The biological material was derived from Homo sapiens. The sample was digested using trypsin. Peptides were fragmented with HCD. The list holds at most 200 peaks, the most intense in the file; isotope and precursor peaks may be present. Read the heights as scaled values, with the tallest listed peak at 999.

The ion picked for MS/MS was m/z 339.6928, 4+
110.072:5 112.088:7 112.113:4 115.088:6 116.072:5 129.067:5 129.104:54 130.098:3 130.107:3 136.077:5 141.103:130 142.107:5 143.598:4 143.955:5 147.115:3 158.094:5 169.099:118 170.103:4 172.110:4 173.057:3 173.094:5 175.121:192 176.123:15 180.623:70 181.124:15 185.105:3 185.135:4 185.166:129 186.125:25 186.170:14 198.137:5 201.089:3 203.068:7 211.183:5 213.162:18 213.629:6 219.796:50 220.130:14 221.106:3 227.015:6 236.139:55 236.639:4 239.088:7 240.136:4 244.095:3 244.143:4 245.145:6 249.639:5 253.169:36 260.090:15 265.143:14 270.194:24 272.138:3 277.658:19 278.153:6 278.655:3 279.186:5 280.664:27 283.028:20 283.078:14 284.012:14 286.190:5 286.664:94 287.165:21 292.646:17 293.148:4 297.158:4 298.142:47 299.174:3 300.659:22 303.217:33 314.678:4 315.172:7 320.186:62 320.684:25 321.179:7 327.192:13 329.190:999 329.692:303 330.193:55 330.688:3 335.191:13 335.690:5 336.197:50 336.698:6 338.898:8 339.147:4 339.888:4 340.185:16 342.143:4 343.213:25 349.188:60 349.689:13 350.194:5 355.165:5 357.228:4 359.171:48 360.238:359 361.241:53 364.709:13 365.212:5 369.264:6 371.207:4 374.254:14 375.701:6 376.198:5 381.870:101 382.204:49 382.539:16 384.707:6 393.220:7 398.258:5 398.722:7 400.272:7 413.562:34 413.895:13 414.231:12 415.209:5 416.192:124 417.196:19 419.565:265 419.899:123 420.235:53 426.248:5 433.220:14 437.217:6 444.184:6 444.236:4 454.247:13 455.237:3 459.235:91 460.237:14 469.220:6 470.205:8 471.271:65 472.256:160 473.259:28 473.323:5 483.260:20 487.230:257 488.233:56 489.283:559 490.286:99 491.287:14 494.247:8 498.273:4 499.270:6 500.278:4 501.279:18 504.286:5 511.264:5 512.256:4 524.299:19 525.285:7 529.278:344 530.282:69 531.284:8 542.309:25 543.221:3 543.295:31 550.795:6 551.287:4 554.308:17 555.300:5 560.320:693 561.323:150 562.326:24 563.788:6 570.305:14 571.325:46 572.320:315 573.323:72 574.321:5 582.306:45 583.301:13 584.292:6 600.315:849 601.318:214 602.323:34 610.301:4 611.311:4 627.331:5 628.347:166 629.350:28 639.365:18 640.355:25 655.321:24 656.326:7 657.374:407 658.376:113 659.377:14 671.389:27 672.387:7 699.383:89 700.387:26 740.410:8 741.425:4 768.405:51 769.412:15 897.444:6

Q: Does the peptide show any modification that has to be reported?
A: None to report.

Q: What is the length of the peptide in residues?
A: Residue count: 13.

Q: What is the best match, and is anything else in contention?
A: VIRSDGAPAEGKR
Confidence in the match: 99%

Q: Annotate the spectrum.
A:
329.190  y6++
560.320  y5
489.283  y4
657.374  y6
360.238  y3
329.692  y6++ isotope
419.565  y12+++
175.121  y1
628.347  b6
472.256  y4-NH3
561.323  y5 isotope
141.103  internal-AP-CO
185.166  a2
416.192  internal-RSDG
419.899  y12+++ isotope
169.099  internal-AP
658.376  y6 isotope
381.870  y11+++
490.286  y4 isotope
699.383  b7
180.623  y3++
471.271  y4-H2O
320.186  y6-H2O++
330.193  y6++ 2nd isotope
236.139  y4-H2O++
420.235  y12+++ 2nd isotope
361.241  y3 isotope
768.405  y8-NH3
219.796  y6+++
382.204  y11+++ isotope
359.171  internal-RSD
298.142  internal-PAE
571.325  b5
303.217  y2
543.295  y5-NH3
629.350  b6 isotope
473.259  y4-NH3 isotope
671.389  a7
280.664  y5++
700.387  b7 isotope
320.684  y6-H2O++ isotope
186.125  internal-GK
343.213  y3-NH3
542.309  y5-H2O
270.194  internal-IR
562.326  y5 2nd isotope
483.260  internal-PAEGK
417.196  internal-RSDG isotope
639.365  y6-H2O
213.162  b2
382.539  y11+++ 2nd isotope
769.412  y8-NH3 isotope
260.090  internal-SDG
176.123  y1 isotope
181.124  y3++ isotope
186.170  a2 isotope
659.377  y6 2nd isotope
491.287  y4 2nd isotope
220.130  y6+++ isotope
335.191  prec-H2O++++
364.709  y7++
494.247  y10++
112.088  imm R-NH3
315.172  internal-EGK
672.387  a7 isotope
398.722  b8++
203.068  internal-SD
393.220  y8++
369.264  b3
563.788  y11-NH3++
245.145  y4++
384.707  y8-NH3++
142.107  internal-AP-CO isotope
355.165  internal-PAEG
158.094  y1-NH3
286.190  y2-NH3
173.094  internal-AE-CO
129.067  internal-GA
365.212  y7++ isotope
297.158  internal-GAPA
357.228  internal-IRS
236.639  y4-H2O++ isotope
143.598  y2-NH3++
314.678  b6++
240.136  internal-APA
172.110  y3-NH3++
244.143  internal-RS
170.103  internal-AP isotope
185.135  b3++
201.089  internal-AE
244.095  internal-DGA
173.057  internal-DG

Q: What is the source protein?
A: THO complex subunit 5 (THOC5, Q13769), residues 13 to 25.